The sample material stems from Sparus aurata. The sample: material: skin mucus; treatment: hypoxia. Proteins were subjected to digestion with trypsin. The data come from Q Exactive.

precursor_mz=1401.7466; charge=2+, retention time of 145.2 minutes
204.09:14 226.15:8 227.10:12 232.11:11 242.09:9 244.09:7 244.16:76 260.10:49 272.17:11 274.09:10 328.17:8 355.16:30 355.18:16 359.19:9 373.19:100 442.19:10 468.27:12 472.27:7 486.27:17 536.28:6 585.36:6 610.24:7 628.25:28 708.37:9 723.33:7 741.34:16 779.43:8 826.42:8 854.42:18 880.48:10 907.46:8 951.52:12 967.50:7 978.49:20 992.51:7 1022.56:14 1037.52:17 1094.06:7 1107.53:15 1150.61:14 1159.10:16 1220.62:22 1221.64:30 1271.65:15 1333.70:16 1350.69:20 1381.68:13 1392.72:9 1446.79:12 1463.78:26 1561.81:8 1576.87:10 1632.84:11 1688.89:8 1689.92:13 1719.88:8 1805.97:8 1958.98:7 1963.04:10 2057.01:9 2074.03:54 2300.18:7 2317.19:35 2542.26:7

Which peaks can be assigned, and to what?
244.16 [y2 +PK]; 359.19 [y3 +D]; 472.27 [y4 +I]; 585.36 [y5 +I]; 779.43 [y7 +GH]; 880.48 [y8 +T]; 951.52 [y9 +A]; 1022.56 [y10 +A]; 1150.61 [y11 +Q]; 1221.64 [y12 +A]; 1350.69 [y13 +E]; 1463.78 [y14 +L]; 1576.87 [y15 +L]; 1963.04 [y19]; 2317.19 [y22 +PEQ]; 1159.10 [y22^2+]; 260.10 [b2 +QM]; 373.19 [b3 +L]; 486.27 [b4 +L]; 226.15 [y2-18]; 2300.18 [y22-17]; 242.09 [b2-18]; 355.18 [b3-18]; 468.27 [b4-18]; 2542.26 [b24-17]; 1271.65 [b24-17^2+]; 232.11 [a2]; 1392.72 [precursor-18^2+]; 227.10 [internal PE]; 355.16 [internal PEQ]; 442.19 [internal PEQS]; 628.25 [internal PEQSAD]

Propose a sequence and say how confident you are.
QMLLPEQSADLLLEAQAATGHIIDPK [90%]

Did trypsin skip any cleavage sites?
Zero missed sites.

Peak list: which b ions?
b2, b3 and b4.

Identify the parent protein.
Desmoplakin b (LOC115591463, A0A671W225), residues 2499 to 2524.

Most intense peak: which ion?
m/z 373.19 is due to b3, that is, the first 3 residues (QML), charge 1+.